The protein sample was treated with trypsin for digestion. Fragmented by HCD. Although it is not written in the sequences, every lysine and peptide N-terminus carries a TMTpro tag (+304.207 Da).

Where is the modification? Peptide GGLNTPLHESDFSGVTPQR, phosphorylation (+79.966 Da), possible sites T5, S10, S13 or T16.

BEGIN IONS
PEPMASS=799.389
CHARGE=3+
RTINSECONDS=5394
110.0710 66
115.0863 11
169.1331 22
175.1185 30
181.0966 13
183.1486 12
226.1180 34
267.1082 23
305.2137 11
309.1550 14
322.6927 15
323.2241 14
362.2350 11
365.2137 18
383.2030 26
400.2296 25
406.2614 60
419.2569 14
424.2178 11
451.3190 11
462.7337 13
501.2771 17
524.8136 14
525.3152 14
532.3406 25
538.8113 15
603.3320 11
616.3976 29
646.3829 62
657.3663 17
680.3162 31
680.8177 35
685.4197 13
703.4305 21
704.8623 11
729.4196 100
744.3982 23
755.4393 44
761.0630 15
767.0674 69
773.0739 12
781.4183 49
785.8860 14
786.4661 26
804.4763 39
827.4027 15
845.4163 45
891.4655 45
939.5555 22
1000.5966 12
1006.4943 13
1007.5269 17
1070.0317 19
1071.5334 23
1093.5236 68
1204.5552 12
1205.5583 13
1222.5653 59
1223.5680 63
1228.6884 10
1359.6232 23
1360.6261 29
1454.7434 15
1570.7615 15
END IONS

The residue carrying it is T5: GGLNT(ph)PLHESDFSGVTPQR. When tested against y12^2+ at 680.3162, y10 at 1093.5236 and y11 at 1222.5653, the placement at T5 holds and the placement at S10 does not. ion(s): y8 at 891.4655, y10 at 1093.5236 and y11 at 1222.5653 | fits: T5 | does not fit: S13. The fragment evidence, y8 at 891.4655, y10 at 1093.5236 and y11 at 1222.5653, agrees with T5 but not with T16.

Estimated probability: 0.99
Annotation: 110.0710 imm H, 175.1185 y1, 226.1180 int(PQ), 267.1082 int(HE), 305.2137 cleaved tag, 362.2350 b1, 383.2030 y3-17, 400.2296 y3, 419.2569 b2, 501.2771 y4, 532.3406 b3, 538.8113 b8-98^2+, 603.3320 b9-98^2+, 646.3829 b4, 657.3663 y6, 680.3162 y12^2+, 680.8177 y12^2+ isotope, 729.4196 b5-98, 744.3982 y7, 827.4027 b5, 891.4655 y8, 939.5555 b7-98, 1006.4943 y9, 1093.5236 y10, 1204.5552 y11-18, 1205.5583 y11-18 isotope, 1222.5653 y11, 1223.5680 y11 isotope, 1359.6232 y12, 1360.6261 y12 isotope